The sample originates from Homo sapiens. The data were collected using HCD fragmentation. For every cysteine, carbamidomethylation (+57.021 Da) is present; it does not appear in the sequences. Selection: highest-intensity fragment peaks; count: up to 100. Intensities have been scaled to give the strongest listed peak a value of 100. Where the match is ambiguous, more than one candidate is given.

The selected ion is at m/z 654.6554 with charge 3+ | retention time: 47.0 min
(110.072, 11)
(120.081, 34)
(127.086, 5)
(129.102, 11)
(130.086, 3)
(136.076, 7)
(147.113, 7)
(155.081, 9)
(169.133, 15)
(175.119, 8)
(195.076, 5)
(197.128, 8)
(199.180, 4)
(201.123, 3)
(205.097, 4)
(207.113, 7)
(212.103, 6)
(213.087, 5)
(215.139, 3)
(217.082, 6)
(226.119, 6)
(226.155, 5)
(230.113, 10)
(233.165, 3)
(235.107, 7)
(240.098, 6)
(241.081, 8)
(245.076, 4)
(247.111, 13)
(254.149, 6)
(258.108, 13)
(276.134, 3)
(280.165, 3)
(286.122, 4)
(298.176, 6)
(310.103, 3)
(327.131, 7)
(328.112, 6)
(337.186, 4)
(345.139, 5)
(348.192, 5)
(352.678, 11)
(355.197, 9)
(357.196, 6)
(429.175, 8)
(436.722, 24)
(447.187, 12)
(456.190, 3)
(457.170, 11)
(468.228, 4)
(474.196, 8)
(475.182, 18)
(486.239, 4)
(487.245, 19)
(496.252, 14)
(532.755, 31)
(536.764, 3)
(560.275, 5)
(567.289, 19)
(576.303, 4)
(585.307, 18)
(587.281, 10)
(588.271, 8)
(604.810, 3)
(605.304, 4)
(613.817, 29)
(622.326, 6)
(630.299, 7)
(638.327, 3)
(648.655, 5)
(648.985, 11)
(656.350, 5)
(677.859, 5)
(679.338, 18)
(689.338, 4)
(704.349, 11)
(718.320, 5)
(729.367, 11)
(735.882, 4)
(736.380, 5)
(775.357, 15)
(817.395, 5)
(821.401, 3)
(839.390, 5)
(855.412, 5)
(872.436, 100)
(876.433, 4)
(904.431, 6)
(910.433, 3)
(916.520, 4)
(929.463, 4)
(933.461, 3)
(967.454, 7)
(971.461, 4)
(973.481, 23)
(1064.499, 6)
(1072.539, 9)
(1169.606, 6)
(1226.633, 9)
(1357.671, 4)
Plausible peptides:
1. QESFIMGPVTPAHAGTYR (prob. 0.99)
Mods: none
Calculated mass: 1960.9465 Da
Mass error: -1.1 ppm
Bonds covered: 12 of 17
Source protein: Killer cell immunoglobulin-like receptor 3DL2 (KIR3DL2, P43630)
Protein's organism: Homo sapiens
Observed mass: 1960.944 Da
Peak labels:
imm H	110.072
imm F	120.081
GP-CO internal	127.086
imm Y	136.076
GP internal	155.081
PV-CO internal	169.133
y1+	175.119
PV internal	197.128
VT internal	201.123
SF-CO internal	207.113
ES internal	217.082
a2+	230.113
SF internal	235.107
b2-H2O+	240.098
b2-NH3+	241.081
GPV internal	254.149
b2+	258.108
PVT-H2O internal	280.165
MGP internal	286.122
PVT internal	298.176
b3-H2O+	327.131
b3-NH3+	328.112
b3+	345.139
SFI internal	348.192
y6++	352.678
GPVT internal	355.197
y8++	436.722
b4-H2O+	474.196
b4-NH3+	475.182
y9++	487.245
y4+	496.252
y5+	567.289
y11-H2O++	576.303
y11++	585.307
b5-H2O+	587.281
b5-NH3+	588.271
y12-H2O++	604.810
y12++	613.817
precursor-H2O+++	648.655
precursor-NH3+++	648.985
y13++	679.338
b13-H2O++	689.338
y6+	704.349
b6-H2O+	718.320
y14++	735.882
y14++ M+1	736.380
y8-NH3+	855.412
y8+	872.436
b9-H2O+	971.461
y9+	973.481
y11+	1169.606
y12+	1226.633
y13+	1357.671